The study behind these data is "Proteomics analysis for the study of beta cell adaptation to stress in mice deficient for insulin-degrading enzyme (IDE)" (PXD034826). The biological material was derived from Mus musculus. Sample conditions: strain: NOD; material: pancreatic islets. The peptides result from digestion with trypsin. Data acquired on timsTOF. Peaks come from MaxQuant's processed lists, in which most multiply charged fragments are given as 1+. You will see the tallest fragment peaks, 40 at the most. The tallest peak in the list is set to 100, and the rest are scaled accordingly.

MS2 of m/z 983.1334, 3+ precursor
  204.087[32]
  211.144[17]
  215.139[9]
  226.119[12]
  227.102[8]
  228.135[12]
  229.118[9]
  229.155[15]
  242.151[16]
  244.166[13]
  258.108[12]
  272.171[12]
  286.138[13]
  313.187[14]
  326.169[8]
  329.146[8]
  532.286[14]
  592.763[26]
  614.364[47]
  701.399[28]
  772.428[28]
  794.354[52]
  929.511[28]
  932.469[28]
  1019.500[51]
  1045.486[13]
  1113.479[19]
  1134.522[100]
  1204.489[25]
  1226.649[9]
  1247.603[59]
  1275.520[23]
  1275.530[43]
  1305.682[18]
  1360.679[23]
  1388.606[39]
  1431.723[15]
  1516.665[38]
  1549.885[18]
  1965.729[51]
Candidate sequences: {"LDNLH(+57.02)SC(+57.02)FC(+57.02)ALQALIDSC(+57.02)ASPASLAR": "very low", "LD(+57.02)NLHSC(+57.02)FC(+57.02)ALQALIDSC(+57.02)ASPASLAR": "very low", "(+57.02)-LDNLHSC(+57.02)FC(+57.02)ALQALIDSC(+57.02)ASPASLAR": "very low"}
Precursor neutral mass: 2946.378 Da
Ion assignments, taking the likeliest candidate: 1134.52 -> y11 | 1247.60 -> y12 | 794.35 -> b13^2 | 1019.50 -> y10 | 614.36 -> y6 | 1388.61 -> b11 | 1516.67 -> b12 | 772.43 -> y8 | 701.40 -> y7 | 932.47 -> y9 | 1204.49 -> b9 | 1275.52 -> b10 | 1360.68 -> y13 | 242.15 -> int. LQ | 1431.72 -> y14 | 313.19 -> int. ALQ | 228.14 -> int. NL | 229.12 -> b2